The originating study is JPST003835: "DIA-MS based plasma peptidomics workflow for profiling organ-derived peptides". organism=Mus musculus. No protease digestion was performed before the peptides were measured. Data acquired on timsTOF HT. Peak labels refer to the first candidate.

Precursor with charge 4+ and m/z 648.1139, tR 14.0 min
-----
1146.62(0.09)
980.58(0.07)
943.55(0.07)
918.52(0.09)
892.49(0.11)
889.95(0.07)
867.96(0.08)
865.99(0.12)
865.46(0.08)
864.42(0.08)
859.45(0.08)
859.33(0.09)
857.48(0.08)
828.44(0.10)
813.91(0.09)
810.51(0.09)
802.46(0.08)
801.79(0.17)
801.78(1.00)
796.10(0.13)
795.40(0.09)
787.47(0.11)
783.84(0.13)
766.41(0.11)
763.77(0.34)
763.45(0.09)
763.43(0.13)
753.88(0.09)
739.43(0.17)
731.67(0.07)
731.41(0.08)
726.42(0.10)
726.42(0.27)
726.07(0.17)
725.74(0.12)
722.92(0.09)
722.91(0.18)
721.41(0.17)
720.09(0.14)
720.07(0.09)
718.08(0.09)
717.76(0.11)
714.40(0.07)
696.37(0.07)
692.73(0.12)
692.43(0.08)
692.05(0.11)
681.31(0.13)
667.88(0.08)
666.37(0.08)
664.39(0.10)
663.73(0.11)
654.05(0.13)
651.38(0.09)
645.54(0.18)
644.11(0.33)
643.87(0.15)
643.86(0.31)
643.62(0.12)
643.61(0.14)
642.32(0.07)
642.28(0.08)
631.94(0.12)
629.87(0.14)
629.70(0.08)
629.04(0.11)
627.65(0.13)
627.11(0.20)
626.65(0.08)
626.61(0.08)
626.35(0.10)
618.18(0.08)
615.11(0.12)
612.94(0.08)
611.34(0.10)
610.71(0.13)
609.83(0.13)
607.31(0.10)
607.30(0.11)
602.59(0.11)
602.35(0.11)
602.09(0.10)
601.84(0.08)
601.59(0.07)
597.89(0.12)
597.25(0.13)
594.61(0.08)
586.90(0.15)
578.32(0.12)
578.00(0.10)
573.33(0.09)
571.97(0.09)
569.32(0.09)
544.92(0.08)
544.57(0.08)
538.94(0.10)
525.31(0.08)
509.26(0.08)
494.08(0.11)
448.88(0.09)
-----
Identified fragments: y11(2+) at 609.83, y12(2+) at 666.37, y13(2+) at 722.91, y16(2+) at 865.99, y17(3+) at 611.34, y18(2+) at 980.58, y18(3+) at 654.05, y19(3+) at 692.05, y20(3+) at 725.74, y21(3+) at 763.43, y22(3+) at 801.78, y23(4+) at 626.35, b8 at 859.45, b10(2+) at 509.26, b17(2+) at 892.49, y13-NH3(2+) at 714.40, y16-NH3(2+) at 857.48, prec-H2O(4+) at 643.61, prec-NH3(4+) at 643.86, prec-NH3(4+) 13C at 644.11, y20(3+) 13C at 726.07, y21(3+) 13C at 763.77
Match: SVDLTNKTTGKLIAQGRHTKHLGN 99%
Modifications: none | Precursor mass error: +4.6 ppm | Matched intensity: 33% | Bond coverage: 13 of 23 | Protein: Acyl-coenzyme A thioesterase 13 (Acot13, Q9CQR4) | Residues: 117-140 | Organism: Mus musculus | Measured neutral mass: 2588.426 Da | Order not shown by the fragments: T9-G10, A14-R17, H18-N24